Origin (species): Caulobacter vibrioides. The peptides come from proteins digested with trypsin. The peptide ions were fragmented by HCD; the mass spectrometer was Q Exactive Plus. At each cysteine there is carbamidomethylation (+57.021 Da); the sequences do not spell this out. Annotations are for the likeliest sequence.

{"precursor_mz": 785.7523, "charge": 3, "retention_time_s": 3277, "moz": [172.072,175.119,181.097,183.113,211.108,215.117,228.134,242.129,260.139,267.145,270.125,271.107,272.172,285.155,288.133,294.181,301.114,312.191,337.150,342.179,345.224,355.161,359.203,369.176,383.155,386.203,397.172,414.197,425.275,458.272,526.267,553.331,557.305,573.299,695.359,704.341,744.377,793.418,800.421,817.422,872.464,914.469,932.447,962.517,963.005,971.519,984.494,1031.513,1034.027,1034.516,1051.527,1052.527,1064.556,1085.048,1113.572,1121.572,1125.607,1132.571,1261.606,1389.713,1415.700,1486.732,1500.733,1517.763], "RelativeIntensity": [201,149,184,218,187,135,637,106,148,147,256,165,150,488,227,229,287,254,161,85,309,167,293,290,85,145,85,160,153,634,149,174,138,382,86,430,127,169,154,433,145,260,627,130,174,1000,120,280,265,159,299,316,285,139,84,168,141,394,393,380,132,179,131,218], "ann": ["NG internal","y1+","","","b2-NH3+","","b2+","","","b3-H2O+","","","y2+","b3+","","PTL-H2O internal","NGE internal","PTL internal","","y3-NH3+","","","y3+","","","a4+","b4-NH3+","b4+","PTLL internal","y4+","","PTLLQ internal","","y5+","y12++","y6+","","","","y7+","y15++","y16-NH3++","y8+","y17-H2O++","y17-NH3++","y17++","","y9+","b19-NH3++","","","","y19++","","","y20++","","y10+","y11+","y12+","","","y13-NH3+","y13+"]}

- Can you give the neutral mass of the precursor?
  Computed: 2354.235 Da. Method: (m/z − 1.00728) × 3.

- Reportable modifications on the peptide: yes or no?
  Modifications to report: none.

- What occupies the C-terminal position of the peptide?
  Arginine, symbol R.

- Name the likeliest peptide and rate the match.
  INGEPTLLQKETVDLMDVSPR, high, 90%

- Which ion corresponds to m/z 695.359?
  What appears at m/z 695.359 is y12++, namely the last 12 residues (KETVDLMDVSPR), charge 2+.